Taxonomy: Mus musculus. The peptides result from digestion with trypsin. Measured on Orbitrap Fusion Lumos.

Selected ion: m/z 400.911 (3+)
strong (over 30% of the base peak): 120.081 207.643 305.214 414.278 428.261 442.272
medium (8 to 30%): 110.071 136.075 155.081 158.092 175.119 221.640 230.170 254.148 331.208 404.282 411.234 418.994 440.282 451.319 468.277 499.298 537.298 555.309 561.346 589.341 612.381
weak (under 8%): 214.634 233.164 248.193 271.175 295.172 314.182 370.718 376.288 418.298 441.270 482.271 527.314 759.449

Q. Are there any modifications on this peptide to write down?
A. Yes, the peptide is modified: a TMTpro tag on the N-terminus.

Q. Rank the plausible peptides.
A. [TMTpro]-HFLAPGVR - 99%

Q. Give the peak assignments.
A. y1+ +R (175.12), y3+ +GV (331.21), y4+ +P (428.26), y4++ (214.63), y5+ +A (499.30), y6+ +L (612.38), y7+ +F (759.45), b1+ +[TMTpro]-H (442.27), b1++ (221.64), b2+ +F (589.34), b2++ (295.17), y1-NH3+ (158.09), y3-NH3+ (314.18), y4-NH3+ (411.23), y5-NH3+ (482.27), a1+ (414.28), a2+ (561.35), internal PG (155.08), internal PGV (254.15), Imm-H (110.07), Imm-F (120.08), intact tag (305.21)

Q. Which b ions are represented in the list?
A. b1 and b2.

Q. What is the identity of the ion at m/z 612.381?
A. m/z 612.381 = y6+; the last 6 residues (LAPGVR), charge 1+.